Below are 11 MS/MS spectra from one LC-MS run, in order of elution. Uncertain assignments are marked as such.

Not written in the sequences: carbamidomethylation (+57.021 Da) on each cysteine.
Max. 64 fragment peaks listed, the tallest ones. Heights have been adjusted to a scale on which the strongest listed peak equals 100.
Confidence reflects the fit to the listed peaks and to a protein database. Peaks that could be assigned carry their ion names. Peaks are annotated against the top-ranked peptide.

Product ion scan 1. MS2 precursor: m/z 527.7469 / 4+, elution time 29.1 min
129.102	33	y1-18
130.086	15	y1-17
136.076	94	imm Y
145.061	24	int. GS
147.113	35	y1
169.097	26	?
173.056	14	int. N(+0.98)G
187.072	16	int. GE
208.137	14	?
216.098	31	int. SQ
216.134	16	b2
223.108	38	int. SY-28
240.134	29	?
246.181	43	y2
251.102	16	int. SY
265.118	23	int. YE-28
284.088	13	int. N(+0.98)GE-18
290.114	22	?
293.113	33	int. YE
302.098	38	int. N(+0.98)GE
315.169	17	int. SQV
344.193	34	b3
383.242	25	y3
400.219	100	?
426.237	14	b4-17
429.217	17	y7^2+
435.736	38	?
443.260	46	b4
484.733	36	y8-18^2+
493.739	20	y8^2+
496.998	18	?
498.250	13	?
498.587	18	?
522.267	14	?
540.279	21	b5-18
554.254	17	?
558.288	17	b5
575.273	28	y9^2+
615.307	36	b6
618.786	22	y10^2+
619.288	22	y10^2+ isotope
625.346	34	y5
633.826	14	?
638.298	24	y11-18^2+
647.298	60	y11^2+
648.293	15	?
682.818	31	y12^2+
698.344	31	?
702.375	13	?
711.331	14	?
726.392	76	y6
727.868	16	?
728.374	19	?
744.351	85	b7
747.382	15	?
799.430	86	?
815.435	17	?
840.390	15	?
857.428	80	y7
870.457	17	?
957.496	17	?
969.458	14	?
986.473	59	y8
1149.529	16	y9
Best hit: KSQVN(+0.98)GEAGSYEMTNQHVK
Confidence: 99%

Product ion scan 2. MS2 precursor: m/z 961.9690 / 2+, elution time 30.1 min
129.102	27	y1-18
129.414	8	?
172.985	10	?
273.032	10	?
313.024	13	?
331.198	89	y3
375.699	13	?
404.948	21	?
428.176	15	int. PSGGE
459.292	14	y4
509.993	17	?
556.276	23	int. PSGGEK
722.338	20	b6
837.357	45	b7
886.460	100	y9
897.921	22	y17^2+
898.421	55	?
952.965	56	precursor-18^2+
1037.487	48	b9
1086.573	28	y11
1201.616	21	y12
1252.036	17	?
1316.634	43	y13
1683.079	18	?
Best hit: KYSEVDDSLPSGGEKPSK
Confidence: 90%

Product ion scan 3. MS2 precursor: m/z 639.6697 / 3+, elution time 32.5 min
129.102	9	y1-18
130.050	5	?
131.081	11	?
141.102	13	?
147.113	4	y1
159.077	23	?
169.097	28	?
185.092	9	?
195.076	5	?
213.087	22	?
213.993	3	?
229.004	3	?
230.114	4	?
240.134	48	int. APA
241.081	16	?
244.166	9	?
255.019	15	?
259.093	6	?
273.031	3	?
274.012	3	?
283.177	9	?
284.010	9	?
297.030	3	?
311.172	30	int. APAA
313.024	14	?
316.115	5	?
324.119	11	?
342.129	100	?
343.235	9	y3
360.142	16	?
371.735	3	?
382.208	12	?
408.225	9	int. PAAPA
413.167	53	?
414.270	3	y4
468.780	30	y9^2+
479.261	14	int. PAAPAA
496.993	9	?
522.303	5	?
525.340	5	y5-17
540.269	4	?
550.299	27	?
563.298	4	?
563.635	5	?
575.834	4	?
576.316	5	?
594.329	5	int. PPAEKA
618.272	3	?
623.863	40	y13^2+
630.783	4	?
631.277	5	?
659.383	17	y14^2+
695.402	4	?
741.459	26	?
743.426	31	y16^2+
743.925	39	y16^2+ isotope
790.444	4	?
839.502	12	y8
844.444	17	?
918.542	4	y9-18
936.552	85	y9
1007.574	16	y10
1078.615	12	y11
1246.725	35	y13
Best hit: (+43.01)-SETAPAAPAAAPPAEKAPVK
Confidence: 90%

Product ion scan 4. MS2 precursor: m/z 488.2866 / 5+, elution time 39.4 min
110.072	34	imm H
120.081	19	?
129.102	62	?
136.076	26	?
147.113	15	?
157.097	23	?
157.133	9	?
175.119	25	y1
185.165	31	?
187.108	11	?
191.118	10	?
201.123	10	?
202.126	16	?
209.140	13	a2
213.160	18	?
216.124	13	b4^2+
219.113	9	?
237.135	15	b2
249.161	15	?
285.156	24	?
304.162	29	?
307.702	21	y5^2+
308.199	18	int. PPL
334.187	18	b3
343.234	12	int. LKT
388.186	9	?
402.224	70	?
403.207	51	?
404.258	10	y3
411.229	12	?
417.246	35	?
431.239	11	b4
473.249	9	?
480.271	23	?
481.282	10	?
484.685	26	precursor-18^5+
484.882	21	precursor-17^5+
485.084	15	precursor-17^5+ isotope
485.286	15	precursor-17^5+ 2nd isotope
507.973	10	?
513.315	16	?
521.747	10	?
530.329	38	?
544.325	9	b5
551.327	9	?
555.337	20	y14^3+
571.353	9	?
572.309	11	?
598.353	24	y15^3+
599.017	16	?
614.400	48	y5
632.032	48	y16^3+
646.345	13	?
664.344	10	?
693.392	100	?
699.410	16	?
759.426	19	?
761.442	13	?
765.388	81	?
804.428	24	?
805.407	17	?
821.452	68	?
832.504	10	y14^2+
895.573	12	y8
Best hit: HVPPLTEEQLNRKPALPLKTR
Confidence: 99%

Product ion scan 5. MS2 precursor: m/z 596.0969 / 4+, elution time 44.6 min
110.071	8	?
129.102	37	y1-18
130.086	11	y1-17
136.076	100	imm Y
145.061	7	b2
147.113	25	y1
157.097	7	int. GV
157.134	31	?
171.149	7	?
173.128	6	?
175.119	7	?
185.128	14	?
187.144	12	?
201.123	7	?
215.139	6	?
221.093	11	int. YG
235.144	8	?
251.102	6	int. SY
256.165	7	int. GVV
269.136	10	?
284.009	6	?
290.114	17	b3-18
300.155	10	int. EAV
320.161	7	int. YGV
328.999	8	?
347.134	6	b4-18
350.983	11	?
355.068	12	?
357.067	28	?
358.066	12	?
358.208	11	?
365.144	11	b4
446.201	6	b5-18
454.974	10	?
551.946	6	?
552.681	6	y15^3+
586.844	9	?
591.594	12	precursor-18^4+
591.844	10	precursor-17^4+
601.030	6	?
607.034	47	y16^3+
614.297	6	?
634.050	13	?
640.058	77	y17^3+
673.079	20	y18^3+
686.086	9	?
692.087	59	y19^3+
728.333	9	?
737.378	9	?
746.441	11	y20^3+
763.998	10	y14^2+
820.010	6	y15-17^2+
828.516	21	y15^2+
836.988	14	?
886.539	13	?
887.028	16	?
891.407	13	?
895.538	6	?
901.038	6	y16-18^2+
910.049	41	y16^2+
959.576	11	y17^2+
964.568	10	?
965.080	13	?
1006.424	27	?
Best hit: GSYGVVYEAVIRKTSARVAVKK
Confidence: 90%

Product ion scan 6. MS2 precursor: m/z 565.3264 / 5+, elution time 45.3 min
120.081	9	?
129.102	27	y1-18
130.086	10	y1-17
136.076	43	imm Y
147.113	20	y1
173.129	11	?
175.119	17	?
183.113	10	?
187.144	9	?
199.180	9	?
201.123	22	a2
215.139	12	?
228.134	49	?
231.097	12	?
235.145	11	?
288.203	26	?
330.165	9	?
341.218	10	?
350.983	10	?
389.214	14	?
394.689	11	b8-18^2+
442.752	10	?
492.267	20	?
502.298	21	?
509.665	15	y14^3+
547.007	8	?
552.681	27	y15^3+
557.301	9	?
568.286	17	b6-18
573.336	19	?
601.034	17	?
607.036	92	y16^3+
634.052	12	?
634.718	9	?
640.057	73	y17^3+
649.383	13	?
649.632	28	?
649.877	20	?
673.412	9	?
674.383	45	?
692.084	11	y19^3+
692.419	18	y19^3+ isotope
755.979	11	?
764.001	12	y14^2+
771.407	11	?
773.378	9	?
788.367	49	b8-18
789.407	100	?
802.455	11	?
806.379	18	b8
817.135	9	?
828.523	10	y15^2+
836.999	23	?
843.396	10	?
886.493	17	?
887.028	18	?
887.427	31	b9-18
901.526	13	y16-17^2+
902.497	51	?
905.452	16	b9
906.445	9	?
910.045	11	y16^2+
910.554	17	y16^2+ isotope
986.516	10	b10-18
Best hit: EVGRGSYGVVYEAVIRKTSARVAVKK
Confidence: 90%

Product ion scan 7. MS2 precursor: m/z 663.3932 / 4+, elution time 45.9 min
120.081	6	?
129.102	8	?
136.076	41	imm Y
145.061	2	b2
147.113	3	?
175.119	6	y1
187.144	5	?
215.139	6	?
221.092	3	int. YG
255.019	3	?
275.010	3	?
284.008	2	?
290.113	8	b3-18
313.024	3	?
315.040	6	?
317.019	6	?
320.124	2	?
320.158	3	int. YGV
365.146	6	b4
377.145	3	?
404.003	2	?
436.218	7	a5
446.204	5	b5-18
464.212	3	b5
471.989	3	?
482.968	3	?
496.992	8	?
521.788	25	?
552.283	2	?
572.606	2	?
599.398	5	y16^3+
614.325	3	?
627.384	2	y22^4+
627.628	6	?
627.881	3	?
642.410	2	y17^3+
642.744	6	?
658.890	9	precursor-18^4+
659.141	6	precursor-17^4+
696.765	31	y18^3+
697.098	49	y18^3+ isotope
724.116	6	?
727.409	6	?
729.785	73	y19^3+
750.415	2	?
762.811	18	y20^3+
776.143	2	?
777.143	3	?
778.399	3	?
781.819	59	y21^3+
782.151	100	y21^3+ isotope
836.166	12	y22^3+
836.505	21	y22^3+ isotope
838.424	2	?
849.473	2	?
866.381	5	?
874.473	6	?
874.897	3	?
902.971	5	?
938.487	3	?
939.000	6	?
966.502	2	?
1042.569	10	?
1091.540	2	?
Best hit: GSYGVVYEAVIRKTSARVAVKKIR
Confidence: 90%

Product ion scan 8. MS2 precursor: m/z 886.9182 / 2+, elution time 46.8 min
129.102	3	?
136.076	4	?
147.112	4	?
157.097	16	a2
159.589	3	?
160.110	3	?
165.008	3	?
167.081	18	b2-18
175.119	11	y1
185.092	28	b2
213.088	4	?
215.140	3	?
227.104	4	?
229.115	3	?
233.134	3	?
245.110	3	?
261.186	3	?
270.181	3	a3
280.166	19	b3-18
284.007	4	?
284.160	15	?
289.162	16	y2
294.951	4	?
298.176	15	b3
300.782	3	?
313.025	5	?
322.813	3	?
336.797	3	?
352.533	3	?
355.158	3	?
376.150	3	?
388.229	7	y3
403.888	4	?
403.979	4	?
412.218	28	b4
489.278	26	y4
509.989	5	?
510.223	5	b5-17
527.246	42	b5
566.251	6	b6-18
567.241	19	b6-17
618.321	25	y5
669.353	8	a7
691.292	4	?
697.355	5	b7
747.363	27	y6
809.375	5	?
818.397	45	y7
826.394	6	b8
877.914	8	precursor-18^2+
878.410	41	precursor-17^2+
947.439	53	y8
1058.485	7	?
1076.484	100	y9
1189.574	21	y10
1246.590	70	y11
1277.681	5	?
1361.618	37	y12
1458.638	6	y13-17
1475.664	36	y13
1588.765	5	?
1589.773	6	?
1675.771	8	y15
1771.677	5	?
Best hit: PSLNN(+0.98)GLEEAEETVNR
Confidence: 99%

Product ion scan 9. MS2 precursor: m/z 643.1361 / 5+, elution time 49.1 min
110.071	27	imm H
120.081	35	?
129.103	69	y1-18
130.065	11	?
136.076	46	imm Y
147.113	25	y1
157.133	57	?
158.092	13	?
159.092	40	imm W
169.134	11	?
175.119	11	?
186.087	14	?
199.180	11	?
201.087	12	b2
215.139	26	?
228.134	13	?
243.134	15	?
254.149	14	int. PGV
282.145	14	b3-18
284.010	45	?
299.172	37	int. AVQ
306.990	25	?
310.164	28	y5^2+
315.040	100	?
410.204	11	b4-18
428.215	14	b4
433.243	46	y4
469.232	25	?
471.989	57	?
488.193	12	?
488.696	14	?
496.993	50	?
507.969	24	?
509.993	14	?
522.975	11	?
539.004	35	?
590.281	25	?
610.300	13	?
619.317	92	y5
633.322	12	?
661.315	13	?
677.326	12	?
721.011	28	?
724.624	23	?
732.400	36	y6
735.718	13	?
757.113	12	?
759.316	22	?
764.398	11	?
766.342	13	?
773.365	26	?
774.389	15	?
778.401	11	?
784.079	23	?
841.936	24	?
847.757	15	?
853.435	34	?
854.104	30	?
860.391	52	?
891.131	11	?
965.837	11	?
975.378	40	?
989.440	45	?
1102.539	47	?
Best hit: EAVQLLEDYKHGTLRPGVTNEQLWSAQK at M+1
Confidence: 55%

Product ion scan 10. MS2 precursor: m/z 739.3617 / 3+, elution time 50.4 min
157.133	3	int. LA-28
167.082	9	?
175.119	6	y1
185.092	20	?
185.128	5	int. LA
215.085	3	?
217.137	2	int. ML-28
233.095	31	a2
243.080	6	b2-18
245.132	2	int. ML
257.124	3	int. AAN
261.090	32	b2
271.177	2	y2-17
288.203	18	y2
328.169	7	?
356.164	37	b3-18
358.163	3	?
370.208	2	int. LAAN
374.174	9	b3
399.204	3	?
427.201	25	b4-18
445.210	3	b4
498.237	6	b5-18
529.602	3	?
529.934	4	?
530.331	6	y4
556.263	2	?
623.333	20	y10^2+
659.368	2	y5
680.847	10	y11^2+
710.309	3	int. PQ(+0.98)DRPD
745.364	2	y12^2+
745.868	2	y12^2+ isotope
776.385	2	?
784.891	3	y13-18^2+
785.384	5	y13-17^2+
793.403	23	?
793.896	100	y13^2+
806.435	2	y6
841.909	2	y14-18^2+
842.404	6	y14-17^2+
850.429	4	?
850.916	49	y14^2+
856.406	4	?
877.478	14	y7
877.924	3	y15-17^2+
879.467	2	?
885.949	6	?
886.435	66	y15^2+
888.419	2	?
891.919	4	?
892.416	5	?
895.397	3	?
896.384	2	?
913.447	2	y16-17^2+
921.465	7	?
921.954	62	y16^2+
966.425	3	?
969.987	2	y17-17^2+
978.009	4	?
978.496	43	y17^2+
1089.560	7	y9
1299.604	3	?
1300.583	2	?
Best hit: EMLAANPQ(+0.98)DRPDAFELELR
Confidence: 90%
Could also be: EMLAAN(+0.98)PQDRPDAFELELR [10%]
Localization is not certain.

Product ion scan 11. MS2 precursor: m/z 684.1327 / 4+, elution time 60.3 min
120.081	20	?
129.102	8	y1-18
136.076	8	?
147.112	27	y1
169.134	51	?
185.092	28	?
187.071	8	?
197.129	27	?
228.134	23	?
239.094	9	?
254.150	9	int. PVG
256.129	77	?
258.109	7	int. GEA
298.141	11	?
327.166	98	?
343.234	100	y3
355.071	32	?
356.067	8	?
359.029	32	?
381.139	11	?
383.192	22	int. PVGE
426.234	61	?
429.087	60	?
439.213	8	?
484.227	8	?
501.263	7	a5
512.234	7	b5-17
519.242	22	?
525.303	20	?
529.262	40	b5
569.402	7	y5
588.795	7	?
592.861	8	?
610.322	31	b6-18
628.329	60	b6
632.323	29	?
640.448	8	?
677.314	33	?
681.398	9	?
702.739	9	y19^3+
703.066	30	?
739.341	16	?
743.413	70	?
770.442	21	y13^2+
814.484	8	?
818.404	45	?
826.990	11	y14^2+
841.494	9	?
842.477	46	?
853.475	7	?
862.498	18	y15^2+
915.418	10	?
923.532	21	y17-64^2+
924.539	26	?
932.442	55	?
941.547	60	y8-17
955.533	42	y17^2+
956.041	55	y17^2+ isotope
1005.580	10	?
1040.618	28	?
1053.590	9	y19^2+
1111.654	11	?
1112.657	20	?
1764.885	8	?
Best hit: QGTEIVPVGEALLENPKM(+15.99)ELLIPVK
Confidence: 90%

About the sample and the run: The sample analysed here came from Homo sapiens. The proteins underwent trypsin digestion. For these spectra the fragmentation method was HCD.